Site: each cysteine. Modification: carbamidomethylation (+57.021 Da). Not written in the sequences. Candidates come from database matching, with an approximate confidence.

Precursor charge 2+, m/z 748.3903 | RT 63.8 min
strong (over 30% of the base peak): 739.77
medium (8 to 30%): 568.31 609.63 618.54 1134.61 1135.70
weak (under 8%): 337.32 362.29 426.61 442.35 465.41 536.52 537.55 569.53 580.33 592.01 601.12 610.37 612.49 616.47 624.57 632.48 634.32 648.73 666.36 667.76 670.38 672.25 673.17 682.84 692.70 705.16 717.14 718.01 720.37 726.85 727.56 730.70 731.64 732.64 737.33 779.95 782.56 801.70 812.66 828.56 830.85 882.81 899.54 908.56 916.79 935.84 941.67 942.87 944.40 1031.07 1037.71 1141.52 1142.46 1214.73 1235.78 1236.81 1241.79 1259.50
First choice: IFTPEELEAEVGR[Label:13C(6)]
Conf.: confident
Theoretical neutral mass: 1494.7662 Da
Backbone bonds with an ion: 7 of 12
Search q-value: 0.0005
Protein match: Heat shock 70 kDa protein 13 (Hspa13, Q8BM72)
Position in protein: 106-118
Protein's organism: Mus musculus
Neutral mass: 1494.766 Da
Order taken from the database: I1-F2, E6-L7, A9-E10, V11-R13
Ion assignments:
337.32 → y3+
362.29 → b3+
537.55 → y5+
609.63 → y11-H2O++
618.54 → y11++
666.36 → y6+
739.77 → precursor-H2O++
812.66 → b7-H2O+
908.56 → y8+
941.67 → b8-H2O+
1037.71 → y9+
1134.61 → y10+
1135.70 → y10+ M+1
1235.78 → y11+

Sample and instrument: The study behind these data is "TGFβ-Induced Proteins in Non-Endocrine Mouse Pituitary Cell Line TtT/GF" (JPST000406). The biological source of the sample is Mus musculus. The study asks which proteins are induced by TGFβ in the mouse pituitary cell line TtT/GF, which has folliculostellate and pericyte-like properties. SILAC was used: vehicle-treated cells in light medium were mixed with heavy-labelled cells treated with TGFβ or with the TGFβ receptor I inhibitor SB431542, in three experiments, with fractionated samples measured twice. Recorded for this sample: strain: TtT/GF; material: cultured cells; silac mix: vehicle (light) and TGFβ (heavy); fraction: fraction 2. Enzyme used for proteolysis: trypsin. The spectra were recorded on LTQ Orbitrap. Expect fragment mass errors of up to 0.5 m/z.